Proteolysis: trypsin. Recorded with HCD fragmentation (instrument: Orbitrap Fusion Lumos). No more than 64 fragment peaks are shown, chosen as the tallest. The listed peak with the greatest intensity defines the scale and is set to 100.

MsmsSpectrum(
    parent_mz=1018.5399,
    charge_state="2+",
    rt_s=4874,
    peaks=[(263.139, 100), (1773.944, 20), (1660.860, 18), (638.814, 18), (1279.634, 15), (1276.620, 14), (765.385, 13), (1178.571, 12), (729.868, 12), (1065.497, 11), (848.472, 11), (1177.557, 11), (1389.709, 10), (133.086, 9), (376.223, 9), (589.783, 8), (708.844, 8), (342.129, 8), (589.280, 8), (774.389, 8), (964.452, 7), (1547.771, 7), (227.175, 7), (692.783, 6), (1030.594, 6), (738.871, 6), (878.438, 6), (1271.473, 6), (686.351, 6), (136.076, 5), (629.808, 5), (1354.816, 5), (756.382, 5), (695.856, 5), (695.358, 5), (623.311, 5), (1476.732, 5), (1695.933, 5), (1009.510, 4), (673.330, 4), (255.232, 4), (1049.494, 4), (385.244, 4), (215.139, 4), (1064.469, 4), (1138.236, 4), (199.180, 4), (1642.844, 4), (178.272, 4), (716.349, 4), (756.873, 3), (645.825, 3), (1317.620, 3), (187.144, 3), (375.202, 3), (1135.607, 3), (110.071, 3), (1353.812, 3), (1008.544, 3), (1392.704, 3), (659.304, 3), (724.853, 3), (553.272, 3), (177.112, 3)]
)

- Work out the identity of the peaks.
  y2 +PF	263.139
y3 +L	376.223
b2 +LT	215.139
b9	1049.494
b10 +Q	1177.557
b10^2	589.280
b11 +V	1276.620
b11^2	638.814
b12 +L	1389.709
b12^2	695.358
b13 +S	1476.732
b13^2	738.871
b14 +A	1547.771
b14^2	774.389
b15 +L	1660.860
b16 +L	1773.944
b11-H2O^2	629.808
b12-H2O^2	686.351
b13-H2O^2	729.868
b14-H2O^2	765.385
b15-H2O	1642.844
a2	187.144
LL-CO internal	199.180
LL internal	227.175
LSAL internal	385.244
immonium H	110.071
b10^2+i	589.783
b12^2+i	695.856

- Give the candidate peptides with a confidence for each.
  LTEPHLDENQVLSALLPF [99%]

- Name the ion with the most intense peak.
  The peak at m/z 263.139 is assigned to y2, which represents the last 2 residues (PF), charge 1+.

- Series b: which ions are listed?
  b2, b9, b10, b11, b12, b13, b14, b15 and b16.

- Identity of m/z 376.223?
  The peak at m/z 376.223 belongs to y3, i.e. the last 3 residues (LPF), charge 1+.

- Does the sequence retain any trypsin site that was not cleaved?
  No.